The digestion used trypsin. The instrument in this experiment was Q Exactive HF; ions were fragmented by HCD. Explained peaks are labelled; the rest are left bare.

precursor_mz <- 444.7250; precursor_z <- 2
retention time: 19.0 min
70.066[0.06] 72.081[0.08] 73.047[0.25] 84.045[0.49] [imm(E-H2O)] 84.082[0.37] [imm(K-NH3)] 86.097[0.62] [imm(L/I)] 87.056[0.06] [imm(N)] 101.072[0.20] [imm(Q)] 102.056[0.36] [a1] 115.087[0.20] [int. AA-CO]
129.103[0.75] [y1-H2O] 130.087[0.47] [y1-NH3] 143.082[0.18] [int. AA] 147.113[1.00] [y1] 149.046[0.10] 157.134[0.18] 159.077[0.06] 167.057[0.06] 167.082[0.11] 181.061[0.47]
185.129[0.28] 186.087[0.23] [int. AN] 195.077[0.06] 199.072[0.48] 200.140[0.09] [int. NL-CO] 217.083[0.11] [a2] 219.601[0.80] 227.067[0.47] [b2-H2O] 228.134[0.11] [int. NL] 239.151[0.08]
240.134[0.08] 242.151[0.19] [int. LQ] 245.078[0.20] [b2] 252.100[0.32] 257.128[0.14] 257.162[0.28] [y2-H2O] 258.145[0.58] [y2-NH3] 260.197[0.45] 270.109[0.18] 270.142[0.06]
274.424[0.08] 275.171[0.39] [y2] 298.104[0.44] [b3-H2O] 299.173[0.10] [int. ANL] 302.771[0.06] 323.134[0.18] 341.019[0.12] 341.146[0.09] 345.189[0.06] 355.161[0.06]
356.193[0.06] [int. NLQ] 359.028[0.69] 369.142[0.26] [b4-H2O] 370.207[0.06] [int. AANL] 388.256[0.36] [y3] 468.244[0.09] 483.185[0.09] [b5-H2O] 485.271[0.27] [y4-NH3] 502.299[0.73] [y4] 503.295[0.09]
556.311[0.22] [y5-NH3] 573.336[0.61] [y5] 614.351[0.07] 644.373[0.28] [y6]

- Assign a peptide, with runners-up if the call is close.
  * EDAANLQK (prob. 0.99)

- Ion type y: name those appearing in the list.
  y1, y2, y3, y4, y5 and y6.

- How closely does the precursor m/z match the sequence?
  The theoretical m/z is 444.7247, which gives an error of +0.7 ppm.